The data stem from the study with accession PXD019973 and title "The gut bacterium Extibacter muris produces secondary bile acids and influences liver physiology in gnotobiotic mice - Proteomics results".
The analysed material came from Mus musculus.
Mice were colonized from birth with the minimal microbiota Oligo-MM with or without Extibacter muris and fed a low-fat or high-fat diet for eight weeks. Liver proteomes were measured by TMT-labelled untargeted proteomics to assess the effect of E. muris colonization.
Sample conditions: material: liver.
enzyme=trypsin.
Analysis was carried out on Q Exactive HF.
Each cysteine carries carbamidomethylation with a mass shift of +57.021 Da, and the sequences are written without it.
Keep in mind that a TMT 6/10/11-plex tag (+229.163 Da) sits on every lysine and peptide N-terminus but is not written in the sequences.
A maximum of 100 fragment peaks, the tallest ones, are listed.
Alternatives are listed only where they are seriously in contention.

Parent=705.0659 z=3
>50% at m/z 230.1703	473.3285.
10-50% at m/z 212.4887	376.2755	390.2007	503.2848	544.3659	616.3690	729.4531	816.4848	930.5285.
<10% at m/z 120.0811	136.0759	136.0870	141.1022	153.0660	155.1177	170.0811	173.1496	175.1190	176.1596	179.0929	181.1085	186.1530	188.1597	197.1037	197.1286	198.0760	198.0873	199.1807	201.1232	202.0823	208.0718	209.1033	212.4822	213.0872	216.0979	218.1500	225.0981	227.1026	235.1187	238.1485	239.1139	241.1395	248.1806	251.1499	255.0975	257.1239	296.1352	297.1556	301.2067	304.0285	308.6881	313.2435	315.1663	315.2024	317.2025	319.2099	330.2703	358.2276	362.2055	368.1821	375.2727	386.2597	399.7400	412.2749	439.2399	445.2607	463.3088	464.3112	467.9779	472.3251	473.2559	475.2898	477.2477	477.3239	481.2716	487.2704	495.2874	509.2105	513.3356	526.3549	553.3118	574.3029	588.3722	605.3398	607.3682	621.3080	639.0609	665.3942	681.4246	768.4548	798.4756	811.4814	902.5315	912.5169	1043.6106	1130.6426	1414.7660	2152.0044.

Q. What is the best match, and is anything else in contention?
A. CILLSNLSNTSHAPK, 99%

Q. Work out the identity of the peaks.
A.
y2	473.3285
cleaved tag	230.1703
y1	376.2755
b3	616.3690
b4	729.4531
b2	503.2848
y3	544.3659
b6	930.5285
b1	390.2007
b5	816.4848
internal HA	209.1033
b7	1043.6106
b5-H2O	798.4756
internal SN	202.0823
a2	475.2898
b6-H2O	912.5169
a1	362.2055
internal HA-CO	181.1085
internal SH	225.0981
y4	681.4246
a3	588.3722
internal LS	201.1232
y5	768.4548
internal NT	216.0979
internal SHA	296.1352
internal SH-CO	197.1037
internal LSN	315.1663
b8	1130.6426
internal LSN-H2O	297.1556
y3-H2O	526.3549
internal NT-H2O	198.0873
a6	902.5315
b11-H2O	1414.7660

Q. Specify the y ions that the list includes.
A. y1, y2, y3, y4 and y5.

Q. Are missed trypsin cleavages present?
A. No site was missed.